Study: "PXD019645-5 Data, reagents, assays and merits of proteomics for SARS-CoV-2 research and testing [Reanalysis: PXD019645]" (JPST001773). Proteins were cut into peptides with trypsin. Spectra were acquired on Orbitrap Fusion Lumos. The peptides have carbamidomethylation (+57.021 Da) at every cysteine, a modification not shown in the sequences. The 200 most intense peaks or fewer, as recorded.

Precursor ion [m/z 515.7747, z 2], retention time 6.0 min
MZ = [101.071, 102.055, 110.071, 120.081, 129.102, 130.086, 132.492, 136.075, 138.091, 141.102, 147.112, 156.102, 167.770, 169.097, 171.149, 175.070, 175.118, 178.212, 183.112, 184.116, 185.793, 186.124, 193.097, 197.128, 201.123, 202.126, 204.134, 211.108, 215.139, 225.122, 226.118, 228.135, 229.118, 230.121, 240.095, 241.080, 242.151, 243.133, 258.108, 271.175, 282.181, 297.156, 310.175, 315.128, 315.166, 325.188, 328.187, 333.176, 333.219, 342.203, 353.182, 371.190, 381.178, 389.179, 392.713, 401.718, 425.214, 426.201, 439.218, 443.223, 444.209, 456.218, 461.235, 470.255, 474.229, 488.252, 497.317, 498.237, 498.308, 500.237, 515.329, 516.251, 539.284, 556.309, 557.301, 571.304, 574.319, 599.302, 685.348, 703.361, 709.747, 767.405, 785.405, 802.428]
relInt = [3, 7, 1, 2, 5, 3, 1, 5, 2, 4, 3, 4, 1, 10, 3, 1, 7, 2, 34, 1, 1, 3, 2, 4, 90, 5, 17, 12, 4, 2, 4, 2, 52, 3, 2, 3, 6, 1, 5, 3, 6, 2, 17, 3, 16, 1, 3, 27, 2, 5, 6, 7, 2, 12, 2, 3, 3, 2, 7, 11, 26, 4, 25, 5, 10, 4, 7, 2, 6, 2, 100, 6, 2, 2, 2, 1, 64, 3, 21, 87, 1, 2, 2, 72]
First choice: EVVEIQEGK
How sure: 0.99
Mods: none
Calculated monoisotopic mass: 1029.5342 Da
Matched intensity: 69%
Backbone bonds with an ion: 7 of 8
Precursor neutral mass: 1029.535 Da
Order taken from the database: E1-V2
Assigned peaks: [(101.071, "immonium Q"), (102.055, "a1"), (129.102, "y1-H2O"), (130.086, "y1-NH3"), (147.112, "y1"), (186.124, "y2-H2O"), (201.123, "a2"), (202.126, "a2 13C"), (204.134, "y2"), (211.108, "b2-H2O"), (215.139, "int(EI-CO)"), (225.122, "int(EI-H2O)"), (229.118, "b2"), (230.121, "b2 13C"), (242.151, "int(IQ)"), (243.133, "int(EI)"), (258.108, "int(QE)"), (310.175, "b3-H2O"), (315.128, "int(QEG)"), (315.166, "y3-H2O"), (328.187, "b3"), (333.176, "y3"), (342.203, "int(VEI)"), (353.182, "int(EIQ-H2O)"), (371.190, "int(EIQ)"), (392.713, "y7-H2O 2+"), (401.718, "y7 2+"), (439.218, "b4-H2O"), (443.223, "y4-H2O"), (444.209, "y4-NH3"), (461.235, "y4"), (500.237, "int(EIQE)"), (556.309, "y5-H2O"), (574.319, "y5"), (685.348, "y6-H2O"), (703.361, "y6"), (785.405, "y7-NH3"), (802.428, "y7")]